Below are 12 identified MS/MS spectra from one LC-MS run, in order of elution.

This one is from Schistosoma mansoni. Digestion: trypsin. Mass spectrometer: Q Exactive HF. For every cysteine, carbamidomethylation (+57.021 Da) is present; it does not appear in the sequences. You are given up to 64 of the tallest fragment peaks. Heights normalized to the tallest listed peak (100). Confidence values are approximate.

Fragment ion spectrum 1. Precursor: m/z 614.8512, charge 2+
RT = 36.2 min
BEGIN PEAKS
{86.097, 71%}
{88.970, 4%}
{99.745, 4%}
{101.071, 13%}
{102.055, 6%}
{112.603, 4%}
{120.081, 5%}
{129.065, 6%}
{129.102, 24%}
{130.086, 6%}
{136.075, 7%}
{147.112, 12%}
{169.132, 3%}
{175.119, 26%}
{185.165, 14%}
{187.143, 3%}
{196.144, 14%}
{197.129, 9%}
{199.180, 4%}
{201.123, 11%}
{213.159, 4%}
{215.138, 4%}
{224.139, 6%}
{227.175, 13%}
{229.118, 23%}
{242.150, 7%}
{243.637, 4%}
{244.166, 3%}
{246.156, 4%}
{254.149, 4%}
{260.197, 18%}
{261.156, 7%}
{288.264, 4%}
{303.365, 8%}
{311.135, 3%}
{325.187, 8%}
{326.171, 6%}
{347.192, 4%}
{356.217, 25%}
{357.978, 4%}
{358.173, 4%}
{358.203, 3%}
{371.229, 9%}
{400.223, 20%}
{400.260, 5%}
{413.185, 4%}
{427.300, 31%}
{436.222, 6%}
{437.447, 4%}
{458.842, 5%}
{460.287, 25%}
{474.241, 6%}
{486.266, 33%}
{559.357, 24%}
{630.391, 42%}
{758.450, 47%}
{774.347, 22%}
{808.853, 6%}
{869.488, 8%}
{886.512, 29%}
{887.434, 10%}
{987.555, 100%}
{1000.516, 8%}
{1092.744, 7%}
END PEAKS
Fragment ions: 175.119 [y1], 246.156 [y2], 460.287 [y4], 559.357 [y5], 630.391 [y6], 758.450 [y7], 886.512 [y8], 987.555 [y9], 242.150 [b2], 869.488 [y8-NH3], 224.139 [b2-H2O], 325.187 [b3-H2O], 326.171 [b3-NH3], 101.071 [a1], 187.143 [internal-LT-CO], 197.129 [internal-LT-H2O], 201.123 [internal-VT], 215.138 [internal-LT], 358.173 [internal-TQQ], 86.097 [Imm-L/I]
Top candidate: QLTQQAVTIAR 0.99
Intensity explained: 52%

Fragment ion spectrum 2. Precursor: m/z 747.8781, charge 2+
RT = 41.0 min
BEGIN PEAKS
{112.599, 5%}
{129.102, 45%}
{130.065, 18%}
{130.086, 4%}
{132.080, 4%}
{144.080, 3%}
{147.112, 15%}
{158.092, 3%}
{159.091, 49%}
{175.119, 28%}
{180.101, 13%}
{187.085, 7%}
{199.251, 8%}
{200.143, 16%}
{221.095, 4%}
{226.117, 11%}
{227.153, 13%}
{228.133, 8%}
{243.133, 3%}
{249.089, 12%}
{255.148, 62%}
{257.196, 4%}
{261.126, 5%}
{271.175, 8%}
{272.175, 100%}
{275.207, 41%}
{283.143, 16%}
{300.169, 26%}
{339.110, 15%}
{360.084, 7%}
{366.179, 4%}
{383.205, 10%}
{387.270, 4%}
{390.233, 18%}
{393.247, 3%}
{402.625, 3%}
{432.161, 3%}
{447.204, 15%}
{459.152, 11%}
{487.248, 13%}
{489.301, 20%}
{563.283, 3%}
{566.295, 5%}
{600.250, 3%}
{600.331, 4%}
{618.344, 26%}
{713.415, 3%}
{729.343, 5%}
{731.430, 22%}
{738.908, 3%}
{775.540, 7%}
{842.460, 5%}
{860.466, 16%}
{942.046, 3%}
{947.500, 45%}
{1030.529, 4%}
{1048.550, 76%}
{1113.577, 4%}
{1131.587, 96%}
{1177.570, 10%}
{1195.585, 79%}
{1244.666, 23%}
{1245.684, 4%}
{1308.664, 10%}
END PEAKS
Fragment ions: 147.112 [y1], 275.207 [y2], 390.233 [y3], 489.301 [y4], 618.344 [y5], 731.430 [y6], 860.466 [y7], 947.500 [y8], 1048.550 [y9], 1195.585 [y10], 1308.664 [y11], 300.169 [b2], 447.204 [b3], 129.102 [y1-H2O], 130.086 [y1-NH3], 257.196 [y2-H2O], 600.331 [y5-H2O], 713.415 [y6-H2O], 842.460 [y7-H2O], 1030.529 [y9-H2O], 1131.587 [y10-CH4SO], 1177.570 [y10-H2O], 1244.666 [y11-CH4SO], 383.205 [b3-CH4SO], 272.175 [a2], 221.095 [internal-M(+15.99)T-CO], 243.133 [internal-EI], 249.089 [internal-M(+15.99)T], 261.126 [internal-LM(+15.99)], 159.091 [Imm-W]
Top candidate: WLM(+15.99)TSEIEVDKK 0.99
Intensity explained: 71%

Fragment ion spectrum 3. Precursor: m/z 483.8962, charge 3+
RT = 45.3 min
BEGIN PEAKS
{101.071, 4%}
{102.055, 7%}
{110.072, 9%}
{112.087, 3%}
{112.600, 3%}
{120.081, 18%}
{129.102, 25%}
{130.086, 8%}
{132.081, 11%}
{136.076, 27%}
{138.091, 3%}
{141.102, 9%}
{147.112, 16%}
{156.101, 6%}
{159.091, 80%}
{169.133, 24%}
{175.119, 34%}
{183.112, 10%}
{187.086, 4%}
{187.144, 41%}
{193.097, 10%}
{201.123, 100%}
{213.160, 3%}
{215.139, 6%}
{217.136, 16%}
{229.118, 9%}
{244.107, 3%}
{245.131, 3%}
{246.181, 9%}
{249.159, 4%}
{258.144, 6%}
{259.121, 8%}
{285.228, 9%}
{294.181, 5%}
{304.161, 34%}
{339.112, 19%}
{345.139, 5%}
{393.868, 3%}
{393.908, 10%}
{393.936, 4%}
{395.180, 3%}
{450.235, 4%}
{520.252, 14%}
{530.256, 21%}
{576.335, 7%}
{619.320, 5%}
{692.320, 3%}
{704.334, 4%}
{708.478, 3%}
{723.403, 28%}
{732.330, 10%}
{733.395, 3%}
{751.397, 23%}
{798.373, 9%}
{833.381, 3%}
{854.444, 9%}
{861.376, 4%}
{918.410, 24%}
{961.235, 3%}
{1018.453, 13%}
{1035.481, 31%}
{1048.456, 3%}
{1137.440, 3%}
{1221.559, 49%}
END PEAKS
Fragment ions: 175.119 [y1], 304.161 [y2], 530.256 [y4], 1035.481 [y8], 1221.559 [y9], 229.118 [b2], 798.373 [y6-NH3], 1018.453 [y8-NH3], 201.123 [a2], 244.107 [internal-WG], 520.252 [internal-LWGY], 102.055 [Imm-E], 112.087 [Imm-R-NH3], 136.076 [Imm-Y], 159.091 [Imm-W]
Top candidate: DLWGYERPEER 0.99
Intensity explained: 49%

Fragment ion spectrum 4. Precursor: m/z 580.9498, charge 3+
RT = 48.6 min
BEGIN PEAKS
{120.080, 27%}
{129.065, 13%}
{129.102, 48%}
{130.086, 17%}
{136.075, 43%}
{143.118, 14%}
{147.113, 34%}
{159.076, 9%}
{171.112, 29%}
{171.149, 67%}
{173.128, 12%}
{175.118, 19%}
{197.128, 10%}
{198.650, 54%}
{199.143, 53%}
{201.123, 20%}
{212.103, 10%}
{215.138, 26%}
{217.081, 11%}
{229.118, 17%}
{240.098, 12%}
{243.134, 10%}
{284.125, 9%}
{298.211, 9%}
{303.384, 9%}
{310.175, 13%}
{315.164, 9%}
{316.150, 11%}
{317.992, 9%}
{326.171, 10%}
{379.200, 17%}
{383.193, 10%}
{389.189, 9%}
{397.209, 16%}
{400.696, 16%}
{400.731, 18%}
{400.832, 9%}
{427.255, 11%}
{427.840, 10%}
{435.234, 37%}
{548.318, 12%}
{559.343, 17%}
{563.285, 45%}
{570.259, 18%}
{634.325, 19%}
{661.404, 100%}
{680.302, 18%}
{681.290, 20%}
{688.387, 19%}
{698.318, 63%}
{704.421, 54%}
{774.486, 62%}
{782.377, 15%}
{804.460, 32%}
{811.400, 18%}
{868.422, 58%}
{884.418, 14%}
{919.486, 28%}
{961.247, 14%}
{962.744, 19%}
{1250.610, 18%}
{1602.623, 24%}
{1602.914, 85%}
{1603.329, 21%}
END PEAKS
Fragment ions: 147.113 [y1], 310.175 [y2], 570.259 [y4], 698.318 [y5], 811.400 [y6], 868.422 [y7], 199.143 [b2], 298.211 [b3], 427.255 [b4], 129.102 [y1-H2O], 130.086 [y1-NH3], 680.302 [y5-H2O], 681.290 [y5-NH3], 171.149 [a2], 316.150 [internal-VES], 136.075 [Imm-Y]
Top candidate: VVVESEETGIQEMYK 0.99
Intensity explained: 32%
Probable second peptide in the scan: TGTQIILPYR (2+, m/z 581.33): 159.076 [b2], 175.118 [y1], 435.234 [y3], 548.318 [y4], 661.404 [y5], 774.486 [y6]

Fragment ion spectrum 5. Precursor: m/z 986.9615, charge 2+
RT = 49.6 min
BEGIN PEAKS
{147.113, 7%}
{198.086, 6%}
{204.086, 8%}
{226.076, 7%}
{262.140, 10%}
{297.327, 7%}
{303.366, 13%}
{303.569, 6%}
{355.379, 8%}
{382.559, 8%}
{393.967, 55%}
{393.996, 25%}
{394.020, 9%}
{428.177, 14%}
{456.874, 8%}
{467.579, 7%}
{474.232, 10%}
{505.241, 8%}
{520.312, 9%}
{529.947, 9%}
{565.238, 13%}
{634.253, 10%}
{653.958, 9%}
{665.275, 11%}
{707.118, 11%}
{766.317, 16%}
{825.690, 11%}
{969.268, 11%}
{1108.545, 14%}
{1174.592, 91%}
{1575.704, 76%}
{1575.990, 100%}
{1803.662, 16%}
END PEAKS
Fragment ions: 147.113 [y1], 262.140 [y2], 505.241 [y4], 665.275 [y5], 766.317 [y6], 1174.592 [y10], 1108.545 [b10], 428.177 [internal-PNTD], 565.238 [internal-PNTDH]
Top candidate: FSPNTDHPIVVTCGWDK 0.90
Intensity explained: 29%

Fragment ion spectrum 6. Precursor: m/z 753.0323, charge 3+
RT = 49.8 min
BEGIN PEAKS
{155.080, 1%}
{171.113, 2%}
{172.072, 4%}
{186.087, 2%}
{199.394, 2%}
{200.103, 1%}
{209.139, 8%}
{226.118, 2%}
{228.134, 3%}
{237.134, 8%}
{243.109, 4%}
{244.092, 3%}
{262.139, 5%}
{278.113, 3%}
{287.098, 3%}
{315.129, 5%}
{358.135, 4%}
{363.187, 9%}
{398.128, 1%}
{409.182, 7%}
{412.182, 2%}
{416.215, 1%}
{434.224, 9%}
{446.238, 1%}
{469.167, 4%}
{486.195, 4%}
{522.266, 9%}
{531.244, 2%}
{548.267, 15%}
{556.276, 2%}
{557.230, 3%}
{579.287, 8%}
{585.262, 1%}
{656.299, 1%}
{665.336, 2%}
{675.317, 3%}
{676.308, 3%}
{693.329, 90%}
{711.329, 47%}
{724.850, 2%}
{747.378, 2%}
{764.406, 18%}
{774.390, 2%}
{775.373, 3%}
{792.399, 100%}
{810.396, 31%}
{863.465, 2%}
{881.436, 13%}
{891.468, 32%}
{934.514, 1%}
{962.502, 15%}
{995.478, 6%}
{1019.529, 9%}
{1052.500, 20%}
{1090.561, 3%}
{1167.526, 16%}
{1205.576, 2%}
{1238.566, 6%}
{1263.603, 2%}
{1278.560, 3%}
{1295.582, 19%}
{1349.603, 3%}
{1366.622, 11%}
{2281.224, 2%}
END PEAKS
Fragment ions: 262.139 [y2], 363.187 [y3], 434.224 [y4], 548.267 [y5], 711.329 [y6], 810.396 [y7], 881.436 [y8], 995.478 [y9], 1052.500 [y10], 1167.526 [y11], 1238.566 [y12], 1295.582 [y13], 1366.622 [y14], 237.134 [b2], 409.182 [b4], 522.266 [b5], 579.287 [b6], 693.329 [b7], 792.399 [b8], 891.468 [b9], 446.238 [b9++], 962.502 [b10], 1019.529 [b11], 1090.561 [b12], 416.215 [y4-H2O], 531.244 [y5-NH3], 1278.560 [y13-NH3], 1349.603 [y14-NH3], 675.317 [b7-H2O], 676.308 [b7-NH3], 774.390 [b8-H2O], 775.373 [b8-NH3], 209.139 [a2], 665.336 [a7], 764.406 [a8], 934.514 [a10], 171.113 [internal-LG], 172.072 [internal-GN], 186.087 [internal-NA], 200.103 [internal-AGA], 228.134 [internal-VAG], 243.109 [internal-GNA], 244.092 [internal-GAD], 278.113 [internal-YN], 287.098 [internal-DGN], 315.129 [internal-AGAD], 358.135 [internal-ADGN]
Top candidate: HVGDLGNVVAGADGNAVYNATDK 0.99
Intensity explained: 94%

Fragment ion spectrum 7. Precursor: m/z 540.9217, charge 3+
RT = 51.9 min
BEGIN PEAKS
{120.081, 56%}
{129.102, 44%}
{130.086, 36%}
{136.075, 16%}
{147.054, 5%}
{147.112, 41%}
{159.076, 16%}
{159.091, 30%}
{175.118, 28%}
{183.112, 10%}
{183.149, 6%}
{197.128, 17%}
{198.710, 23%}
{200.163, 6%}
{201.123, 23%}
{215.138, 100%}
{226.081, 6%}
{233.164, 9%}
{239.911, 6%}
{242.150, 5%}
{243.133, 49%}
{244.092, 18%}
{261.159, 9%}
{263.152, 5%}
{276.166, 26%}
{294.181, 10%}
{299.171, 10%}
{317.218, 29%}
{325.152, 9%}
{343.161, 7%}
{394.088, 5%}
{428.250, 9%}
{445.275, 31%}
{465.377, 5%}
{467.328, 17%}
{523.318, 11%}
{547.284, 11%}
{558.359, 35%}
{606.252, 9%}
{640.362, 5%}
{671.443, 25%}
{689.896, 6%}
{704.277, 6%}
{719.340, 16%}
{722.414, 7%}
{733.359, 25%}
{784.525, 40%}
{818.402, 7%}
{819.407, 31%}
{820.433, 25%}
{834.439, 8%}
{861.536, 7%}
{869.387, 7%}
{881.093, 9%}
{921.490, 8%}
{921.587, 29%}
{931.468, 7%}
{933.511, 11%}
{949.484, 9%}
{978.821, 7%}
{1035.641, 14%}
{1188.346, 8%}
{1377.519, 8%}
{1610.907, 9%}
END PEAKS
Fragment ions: 175.118 [y1], 276.166 [y2], 547.284 [y5], 733.359 [y6], 704.277 [b6], 159.091 [Imm-W]
Top candidate: QSTEEELAWGVDTR 0.90
Intensity explained: 11%
Probable second peptide in the scan: LEVNENHLILQGLK (3+, m/z 540.64): 147.112 [y1], 243.133 [b2], 317.218 [y3], 445.275 [y4], 558.359 [y5], 671.443 [y6], 784.525 [y7], 921.587 [y8]

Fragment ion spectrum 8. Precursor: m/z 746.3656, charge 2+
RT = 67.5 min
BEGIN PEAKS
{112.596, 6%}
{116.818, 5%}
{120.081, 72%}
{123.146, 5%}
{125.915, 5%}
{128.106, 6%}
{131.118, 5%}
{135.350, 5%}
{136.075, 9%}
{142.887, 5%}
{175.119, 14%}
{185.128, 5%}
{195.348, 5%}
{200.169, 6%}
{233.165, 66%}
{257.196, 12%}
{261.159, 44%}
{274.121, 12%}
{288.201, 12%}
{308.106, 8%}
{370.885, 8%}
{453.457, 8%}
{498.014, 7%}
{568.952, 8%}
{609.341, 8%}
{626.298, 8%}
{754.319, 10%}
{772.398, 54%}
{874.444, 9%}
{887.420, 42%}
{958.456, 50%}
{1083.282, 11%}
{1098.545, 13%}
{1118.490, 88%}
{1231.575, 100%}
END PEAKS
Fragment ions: 175.119 [y1], 288.201 [y2], 609.341 [y5], 772.398 [y6], 887.420 [y7], 958.456 [y8], 1118.490 [y9], 1231.575 [y10], 261.159 [b2], 233.165 [a2], 274.121 [internal-LC], 120.081 [Imm-F], 136.075 [Imm-Y]
Top candidate: FLLCADYASYIR 0.99
Intensity explained: 78%

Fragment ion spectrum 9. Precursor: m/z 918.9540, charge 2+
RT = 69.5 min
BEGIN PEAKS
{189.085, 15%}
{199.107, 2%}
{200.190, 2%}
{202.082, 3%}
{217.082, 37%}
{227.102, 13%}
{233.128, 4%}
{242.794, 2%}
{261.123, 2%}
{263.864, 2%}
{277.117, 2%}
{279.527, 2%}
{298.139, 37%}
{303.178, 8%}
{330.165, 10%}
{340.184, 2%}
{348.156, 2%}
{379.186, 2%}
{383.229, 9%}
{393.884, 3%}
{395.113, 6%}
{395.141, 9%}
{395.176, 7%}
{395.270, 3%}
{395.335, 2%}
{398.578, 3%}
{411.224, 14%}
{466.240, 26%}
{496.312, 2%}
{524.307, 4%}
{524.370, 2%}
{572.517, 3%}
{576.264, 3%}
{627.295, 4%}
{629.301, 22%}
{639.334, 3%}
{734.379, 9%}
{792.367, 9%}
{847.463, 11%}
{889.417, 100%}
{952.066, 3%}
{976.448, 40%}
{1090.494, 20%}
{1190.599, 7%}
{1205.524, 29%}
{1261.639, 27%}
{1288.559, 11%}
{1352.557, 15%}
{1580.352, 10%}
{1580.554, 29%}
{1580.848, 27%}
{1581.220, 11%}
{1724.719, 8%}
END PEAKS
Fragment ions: 734.379 [y7], 847.463 [y8], 1190.599 [y11], 1261.639 [y12], 348.156 [b3], 576.264 [b5]
Top candidate: EAFEVADDLLSSTNVAR 0.90
Intensity explained: 9%
Probable second peptide in the scan: SEIPEALLDSNSFM(+15.99)DNSPYYYQR (3+, m/z 919.08): 217.082 [b2], 303.178 [y2], 330.165 [b3], 466.240 [y3], 627.295 [b6], 629.301 [y4], 792.367 [y5], 889.417 [y6], 976.448 [y7], 1090.494 [y8], 1205.524 [y9], 1352.557 [y10]

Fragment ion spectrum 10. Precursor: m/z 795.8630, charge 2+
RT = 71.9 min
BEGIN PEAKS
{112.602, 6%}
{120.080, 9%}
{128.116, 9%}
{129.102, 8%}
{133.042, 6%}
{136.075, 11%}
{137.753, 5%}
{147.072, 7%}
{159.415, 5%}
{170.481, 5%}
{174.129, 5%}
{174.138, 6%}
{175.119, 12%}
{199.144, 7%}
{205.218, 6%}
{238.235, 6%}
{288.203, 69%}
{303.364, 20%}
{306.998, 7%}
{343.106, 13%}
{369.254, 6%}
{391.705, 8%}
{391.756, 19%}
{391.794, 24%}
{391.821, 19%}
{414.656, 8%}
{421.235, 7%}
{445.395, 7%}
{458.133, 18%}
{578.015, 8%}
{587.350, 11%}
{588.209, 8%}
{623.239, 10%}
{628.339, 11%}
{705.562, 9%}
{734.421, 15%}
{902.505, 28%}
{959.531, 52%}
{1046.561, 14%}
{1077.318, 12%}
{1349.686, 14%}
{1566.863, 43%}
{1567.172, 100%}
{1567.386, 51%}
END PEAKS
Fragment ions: 175.119 [y1], 288.203 [y2], 587.350 [y5], 734.421 [y6], 902.505 [y8], 959.531 [y9], 1046.561 [y10], 343.106 [b3], 458.133 [b4], 120.080 [Imm-F], 133.042 [Imm-C(cam)]
Top candidate: (-17.03)-QACDSSGPAFLADIR 0.99
Intensity explained: 34%

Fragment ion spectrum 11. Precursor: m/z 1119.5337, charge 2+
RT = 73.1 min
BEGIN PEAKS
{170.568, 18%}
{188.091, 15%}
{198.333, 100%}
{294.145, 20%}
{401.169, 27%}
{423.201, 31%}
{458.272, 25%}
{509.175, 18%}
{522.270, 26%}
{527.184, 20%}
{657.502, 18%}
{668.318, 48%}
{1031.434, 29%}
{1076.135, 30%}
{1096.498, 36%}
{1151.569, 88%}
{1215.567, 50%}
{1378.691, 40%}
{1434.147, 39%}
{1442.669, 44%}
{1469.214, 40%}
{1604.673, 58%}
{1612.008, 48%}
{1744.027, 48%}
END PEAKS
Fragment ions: 423.201 [y3], 522.270 [y4], 1215.567 [y10], 668.318 [b6], 458.272 [y4-CH4SO], 1151.569 [y10-CH4SO], 1378.691 [y12-CH4SO], 294.145 [b3-H2O]
Top candidate: (-17.03)-QSIENLQNLSSQDLYVTM(+15.99)R 0.90
Intensity explained: 36%

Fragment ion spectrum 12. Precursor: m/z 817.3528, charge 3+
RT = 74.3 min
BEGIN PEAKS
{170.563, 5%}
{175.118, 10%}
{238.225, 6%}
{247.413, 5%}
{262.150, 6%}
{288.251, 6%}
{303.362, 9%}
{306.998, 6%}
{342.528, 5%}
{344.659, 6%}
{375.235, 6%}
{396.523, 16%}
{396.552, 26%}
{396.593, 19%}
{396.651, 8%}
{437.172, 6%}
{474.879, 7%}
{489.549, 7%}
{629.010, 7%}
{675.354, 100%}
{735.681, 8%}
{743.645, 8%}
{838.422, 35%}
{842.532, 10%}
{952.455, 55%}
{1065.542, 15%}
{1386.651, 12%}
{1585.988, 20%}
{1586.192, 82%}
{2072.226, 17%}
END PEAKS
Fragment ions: 175.118 [y1], 262.150 [y2], 375.235 [y3], 675.354 [y6], 838.422 [y7], 952.455 [y8], 1065.542 [y9]
Top candidate: EDYDAANFSEGDALNYGGWLSR 0.90
Intensity explained: 43%